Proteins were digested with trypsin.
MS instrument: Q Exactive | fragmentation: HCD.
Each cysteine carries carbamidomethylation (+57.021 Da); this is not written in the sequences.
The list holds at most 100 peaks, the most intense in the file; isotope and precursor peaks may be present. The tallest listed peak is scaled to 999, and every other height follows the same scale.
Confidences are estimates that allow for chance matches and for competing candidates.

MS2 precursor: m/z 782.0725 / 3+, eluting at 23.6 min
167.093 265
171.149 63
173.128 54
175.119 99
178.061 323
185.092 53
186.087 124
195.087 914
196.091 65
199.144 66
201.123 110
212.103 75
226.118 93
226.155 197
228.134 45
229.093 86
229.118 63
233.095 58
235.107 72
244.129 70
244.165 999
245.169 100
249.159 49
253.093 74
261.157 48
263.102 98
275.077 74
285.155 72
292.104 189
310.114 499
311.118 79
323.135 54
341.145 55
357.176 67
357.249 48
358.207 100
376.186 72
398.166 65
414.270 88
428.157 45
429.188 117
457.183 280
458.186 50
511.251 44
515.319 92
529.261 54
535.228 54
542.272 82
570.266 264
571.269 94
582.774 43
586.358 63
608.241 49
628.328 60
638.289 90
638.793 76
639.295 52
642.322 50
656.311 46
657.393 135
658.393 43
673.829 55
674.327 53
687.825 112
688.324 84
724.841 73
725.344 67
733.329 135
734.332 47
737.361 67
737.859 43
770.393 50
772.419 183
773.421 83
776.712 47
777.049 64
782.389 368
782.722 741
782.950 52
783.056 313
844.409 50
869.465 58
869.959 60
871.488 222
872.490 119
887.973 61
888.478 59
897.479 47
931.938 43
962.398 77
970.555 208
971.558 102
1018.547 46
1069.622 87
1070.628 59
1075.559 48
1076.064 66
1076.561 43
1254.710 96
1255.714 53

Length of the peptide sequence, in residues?
22 residues long.

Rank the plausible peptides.
GHDFLYNDKGQVVVDAATGLPK
Match confidence: very strong, 99%
Alternative assignments: -

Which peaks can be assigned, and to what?
a2 (167.09) | int(VV-CO) (171.15) | int(GQ) (186.09) | b2 (195.09) | b2 iso1 (196.09) | int(VV) (199.14) | y2-H2O (226.16) | int(QV) (228.13) | b4++ (229.09) | int(DF-CO) (235.11) | int(DK) (244.13) | y2 (244.17) | y2 iso1 (245.17) | y5-H2O++ (249.16) | int(HD) (253.09) | int(FL) (261.16) | int(DF) (263.10) | int(GQV) (285.16) | b3-H2O (292.10) | b3 (310.11) | b3 iso1 (311.12) | int(VDAA) (357.18) | y3 (357.25) | int(DFL) (376.19) | y4 (414.27) | a4 (429.19) | b4 (457.18) | b4 iso1 (458.19) | y5 (515.32) | a5 (542.27) | b5 (570.27) | b5 iso1 (571.27) | y6 (586.36) | b11++ (638.29) | b11++ iso1 (638.79) | b11++ iso2 (639.30) | y7 (657.39) | y7 iso1 (658.39) | b12++ (687.83) | b12++ iso1 (688.32) | b6 (733.33) | b6 iso1 (734.33) | b13++ (737.36) | b13++ iso1 (737.86) | y8 (772.42) | y8 iso1 (773.42) | b15++ (844.41) | y9 (871.49) | y9 iso1 (872.49) | y17++ (887.97) | y17++ iso1 (888.48) | b8 (962.40) | y10 (970.56) | y10 iso1 (971.56) | y11 (1069.62) | y11 iso1 (1070.63) | y20++ (1075.56) | y20++ iso1 (1076.06) | y20++ iso2 (1076.56) | y13 (1254.71) | y13 iso1 (1255.71)

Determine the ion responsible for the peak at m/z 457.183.
m/z 457.183 is b4: the first 4 residues (GHDF), charge 1+.